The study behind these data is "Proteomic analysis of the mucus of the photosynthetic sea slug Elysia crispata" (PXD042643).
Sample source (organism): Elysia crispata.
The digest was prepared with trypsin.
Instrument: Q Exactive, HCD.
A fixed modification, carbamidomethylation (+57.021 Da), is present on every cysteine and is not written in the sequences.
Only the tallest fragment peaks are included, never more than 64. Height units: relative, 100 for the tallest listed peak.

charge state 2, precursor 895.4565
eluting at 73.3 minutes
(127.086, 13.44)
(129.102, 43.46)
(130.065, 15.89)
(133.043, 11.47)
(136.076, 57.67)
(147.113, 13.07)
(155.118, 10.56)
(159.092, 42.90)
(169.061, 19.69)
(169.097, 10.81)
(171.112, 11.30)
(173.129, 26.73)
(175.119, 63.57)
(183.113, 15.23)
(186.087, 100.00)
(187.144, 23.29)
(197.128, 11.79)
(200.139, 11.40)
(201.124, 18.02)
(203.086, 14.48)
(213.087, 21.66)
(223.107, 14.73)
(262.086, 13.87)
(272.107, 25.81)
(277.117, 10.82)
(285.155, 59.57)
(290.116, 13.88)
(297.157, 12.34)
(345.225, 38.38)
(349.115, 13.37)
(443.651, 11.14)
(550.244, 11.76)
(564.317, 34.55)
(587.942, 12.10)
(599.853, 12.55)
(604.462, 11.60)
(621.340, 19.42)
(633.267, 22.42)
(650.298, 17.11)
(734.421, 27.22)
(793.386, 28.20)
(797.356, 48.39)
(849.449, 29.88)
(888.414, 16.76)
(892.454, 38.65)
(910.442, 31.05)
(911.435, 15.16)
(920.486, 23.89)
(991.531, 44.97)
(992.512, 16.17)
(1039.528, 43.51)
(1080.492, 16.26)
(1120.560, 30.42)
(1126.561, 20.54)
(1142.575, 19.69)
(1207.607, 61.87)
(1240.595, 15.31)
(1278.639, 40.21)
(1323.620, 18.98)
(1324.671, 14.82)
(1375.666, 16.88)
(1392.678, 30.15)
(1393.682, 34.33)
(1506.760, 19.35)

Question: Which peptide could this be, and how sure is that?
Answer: GQVLNASEAADLFEGLR
Confidence: 99%

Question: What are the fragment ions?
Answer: y1 +R = 175.119, y3 +GL = 345.225, y5 +FE = 621.340, y6 +L = 734.421, y7 +D = 849.449, y8 +A = 920.486, y9 +A = 991.531, y10 +E = 1120.560, y11 +S = 1207.607, y12 +A = 1278.639, y13 +N = 1392.678, b2 +GQ = 186.087, b3 +V = 285.155, y13-NH3 = 1375.666, b2-NH3 = 169.061, y13 13C = 1393.682

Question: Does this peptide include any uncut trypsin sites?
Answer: Zero missed sites.

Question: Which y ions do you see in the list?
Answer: y1, y3, y5, y6, y7, y8, y9, y10, y11, y12 and y13.

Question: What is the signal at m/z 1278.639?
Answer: The ion y12 gives the peak at m/z 1278.639; it corresponds to the last 12 residues (ASEAADLFEGLR), charge 1+.

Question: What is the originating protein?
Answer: Pyridoxal kinase (RRG08_008870, A0AAE1DP26), residues 54 to 70.